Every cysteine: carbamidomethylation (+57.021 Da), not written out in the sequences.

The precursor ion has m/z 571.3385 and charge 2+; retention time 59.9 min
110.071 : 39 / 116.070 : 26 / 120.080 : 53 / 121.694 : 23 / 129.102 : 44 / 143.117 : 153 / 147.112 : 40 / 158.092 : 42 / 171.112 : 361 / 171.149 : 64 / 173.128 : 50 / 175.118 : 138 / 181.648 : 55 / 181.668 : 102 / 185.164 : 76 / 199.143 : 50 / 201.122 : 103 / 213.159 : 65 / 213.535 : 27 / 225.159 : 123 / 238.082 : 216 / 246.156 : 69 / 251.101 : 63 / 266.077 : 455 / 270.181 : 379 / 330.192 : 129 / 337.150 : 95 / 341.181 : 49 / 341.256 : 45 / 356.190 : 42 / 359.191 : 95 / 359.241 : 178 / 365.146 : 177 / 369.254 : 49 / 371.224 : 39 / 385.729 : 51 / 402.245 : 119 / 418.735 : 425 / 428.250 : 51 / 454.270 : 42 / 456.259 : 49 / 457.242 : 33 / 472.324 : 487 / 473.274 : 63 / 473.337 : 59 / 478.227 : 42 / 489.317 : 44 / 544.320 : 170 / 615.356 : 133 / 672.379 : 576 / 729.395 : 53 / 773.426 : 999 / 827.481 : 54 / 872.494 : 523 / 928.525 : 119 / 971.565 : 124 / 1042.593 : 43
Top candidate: VAVVTGAAAGLGR
Certainty: 99%
Theoretical neutral mass: 1140.6615 Da
Bonds covered: 9 of 12
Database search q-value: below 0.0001
Source protein: Hydroxyacyl-CoA dehydrogenase ChsB1 (chsB1, O53547)
Organism: Mycobacterium tuberculosis
Precursor neutral mass: 1140.662 Da
Order taken from the database: G10-G12
Fragment matches:
110.071 : 39 [?] / 116.070 : 26 [?] / 120.080 : 53 [?] / 121.694 : 23 [?] / 129.102 : 44 [?] / 143.117 : 153 [a2] / 147.112 : 40 [?] / 158.092 : 42 [y1-NH3] / 171.112 : 361 [b2] / 171.149 : 64 [internal VV-CO] / 173.128 : 50 [internal VT-CO] / 175.118 : 138 [y1] / 181.648 : 55 [?] / 181.668 : 102 [?] / 185.164 : 76 [?] / 199.143 : 50 [internal VV] / 201.122 : 103 [internal VT] / 213.159 : 65 [?] / 213.535 : 27 [?] / 225.159 : 123 [?] / 238.082 : 216 [?] / 246.156 : 69 [?] / 251.101 : 63 [?] / 266.077 : 455 [?] / 270.181 : 379 [b3] / 330.192 : 129 [?] / 337.150 : 95 [?] / 341.181 : 49 [?] / 341.256 : 45 [a4] / 356.190 : 42 [?] / 359.191 : 95 [?] / 359.241 : 178 [?] / 365.146 : 177 [?] / 369.254 : 49 [b4] / 371.224 : 39 [?] / 385.729 : 51 [?] / 402.245 : 119 [y4] / 418.735 : 425 [?] / 428.250 : 51 [?] / 454.270 : 42 [?] / 456.259 : 49 [y5-NH3] / 457.242 : 33 [?] / 472.324 : 487 [?] / 473.274 : 63 [?] / 473.337 : 59 [?] / 478.227 : 42 [?] / 489.317 : 44 [?] / 544.320 : 170 [y6] / 615.356 : 133 [y7] / 672.379 : 576 [y8] / 729.395 : 53 [?] / 773.426 : 999 [y9] / 827.481 : 54 [?] / 872.494 : 523 [y10] / 928.525 : 119 [?] / 971.565 : 124 [y11] / 1042.593 : 43 [y12]

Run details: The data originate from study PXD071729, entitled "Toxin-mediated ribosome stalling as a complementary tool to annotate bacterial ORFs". The biological material was derived from Mycobacterium tuberculosis H37Rv. Enzymatic digestion was performed using trypsin. Analysis was carried out on Orbitrap Eclipse.